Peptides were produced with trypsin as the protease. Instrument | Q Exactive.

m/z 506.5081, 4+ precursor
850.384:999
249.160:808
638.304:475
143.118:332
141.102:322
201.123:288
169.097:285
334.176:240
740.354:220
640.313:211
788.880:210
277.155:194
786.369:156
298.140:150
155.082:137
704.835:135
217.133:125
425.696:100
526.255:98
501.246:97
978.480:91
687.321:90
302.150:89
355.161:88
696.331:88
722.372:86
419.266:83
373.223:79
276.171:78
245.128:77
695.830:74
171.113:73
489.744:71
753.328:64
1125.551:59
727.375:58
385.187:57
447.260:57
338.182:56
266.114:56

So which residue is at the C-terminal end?
Residue: tyrosine (Y).

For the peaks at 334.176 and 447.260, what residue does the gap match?
The gap is 113.084, which matches leucine or isoleucine (L/I), residue mass 113.084.

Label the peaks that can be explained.
- 338.182: y2 +RY
- 501.246: y3 +Y
- 638.304: y4 +H
- 753.328: y5 +D
- 850.384: y6 +P
- 425.696: y6(2+)
- 978.480: y7 +K
- 489.744: y7(2+)
- 1125.551: y8 +F
- 640.313: y10(2+) +GP
- 704.835: y11(2+) +E
- 740.354: y12(2+) +A
- 788.880: y13(2+) +P
- 526.255: y13(3+)
- 277.155: b2 +YL
- 334.176: b3 +G
- 447.260: b4 +L
- 695.830: y11-18(2+)
- 249.160: a2
- 419.266: a4
- 141.102: int(PA-28)
- 143.118: int(LG-28)
- 155.082: int(GP)
- 169.097: int(PA)
- 171.113: int(LG)
- 217.133: int(PF-28)
- 245.128: int(PF)
- 276.171: int(FK)
- 298.140: int(PAE)
- 302.150: int(GPF)
- 355.161: int(PAEG)
- 373.223: int(PFK)
- 696.331: y11-18(2+) isotope

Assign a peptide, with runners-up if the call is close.
YLGLPAEGPFKPDHYRY (prob. 99%)